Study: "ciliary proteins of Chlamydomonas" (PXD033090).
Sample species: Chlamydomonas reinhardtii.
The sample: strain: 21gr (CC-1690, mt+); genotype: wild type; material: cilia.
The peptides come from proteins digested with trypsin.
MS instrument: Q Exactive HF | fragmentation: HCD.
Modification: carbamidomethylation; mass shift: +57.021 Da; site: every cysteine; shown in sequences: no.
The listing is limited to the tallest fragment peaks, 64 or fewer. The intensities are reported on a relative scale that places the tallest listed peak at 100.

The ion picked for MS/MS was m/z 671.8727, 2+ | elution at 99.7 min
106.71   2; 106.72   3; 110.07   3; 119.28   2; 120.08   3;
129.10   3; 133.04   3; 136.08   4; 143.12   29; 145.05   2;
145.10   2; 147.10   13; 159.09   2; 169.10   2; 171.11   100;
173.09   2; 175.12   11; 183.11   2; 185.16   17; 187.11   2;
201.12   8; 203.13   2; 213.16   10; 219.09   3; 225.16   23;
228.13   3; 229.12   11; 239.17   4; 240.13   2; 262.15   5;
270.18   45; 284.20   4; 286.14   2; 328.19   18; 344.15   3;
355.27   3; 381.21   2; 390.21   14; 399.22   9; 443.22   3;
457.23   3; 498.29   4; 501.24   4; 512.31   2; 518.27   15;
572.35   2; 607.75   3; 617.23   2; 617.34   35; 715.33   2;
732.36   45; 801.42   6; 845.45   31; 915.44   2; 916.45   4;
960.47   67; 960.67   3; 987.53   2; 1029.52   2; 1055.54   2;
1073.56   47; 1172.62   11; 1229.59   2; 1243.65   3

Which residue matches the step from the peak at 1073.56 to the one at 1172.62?
Gap 99.06: valine (V), residue mass 99.07.

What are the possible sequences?
VAVLDIDVQGASR
Chance of being right: 99%

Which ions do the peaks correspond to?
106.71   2 ?; 106.72   3 ?; 110.07   3 ?; 119.28   2 ?; 120.08   3 ?;
129.10   3 ?; 133.04   3 ?; 136.08   4 ?; 143.12   29 a2; 145.05   2 ?;
145.10   2 ?; 147.10   13 ?; 159.09   2 ?; 169.10   2 ?; 171.11   100 b2;
173.09   2 ?; 175.12   11 y1; 183.11   2 ?; 185.16   17 internal-VL-CO; 187.11   2 ?;
201.12   8 internal-LD-CO; 203.13   2 ?; 213.16   10 internal-VL; 219.09   3 ?; 225.16   23 ?;
228.13   3 internal-VQ; 229.12   11 internal-LD; 239.17   4 ?; 240.13   2 ?; 262.15   5 y2;
270.18   45 b3; 284.20   4 internal-AVL; 286.14   2 ?; 328.19   18 internal-VLD; 344.15   3 internal-DID;
355.27   3 ?; 381.21   2 ?; 390.21   14 y4; 399.22   9 internal-AVLD; 443.22   3 internal-DIDV;
457.23   3 internal-LDID; 498.29   4 b5; 501.24   4 y5-NH3; 512.31   2 ?; 518.27   15 y5;
572.35   2 ?; 607.75   3 ?; 617.23   2 ?; 617.34   35 y6; 715.33   2 y7-NH3;
732.36   45 y7; 801.42   6 ?; 845.45   31 y8; 915.44   2 ?; 916.45   4 ?;
960.47   67 y9; 960.67   3 ?; 987.53   2 ?; 1029.52   2 ?; 1055.54   2 y10-H2O;
1073.56   47 y10; 1172.62   11 y11; 1229.59   2 ?; 1243.65   3 ?

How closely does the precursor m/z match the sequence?
The calculated m/z is 671.8699, so the error is +4.2 ppm.

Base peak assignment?
The ion observed at m/z 171.11 is b2. It represents the first 2 residues (VA), charge 1+.

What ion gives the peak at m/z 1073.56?
The m/z 1073.56 peak is y10, meaning the last 10 residues (LDIDVQGASR), charge 1+.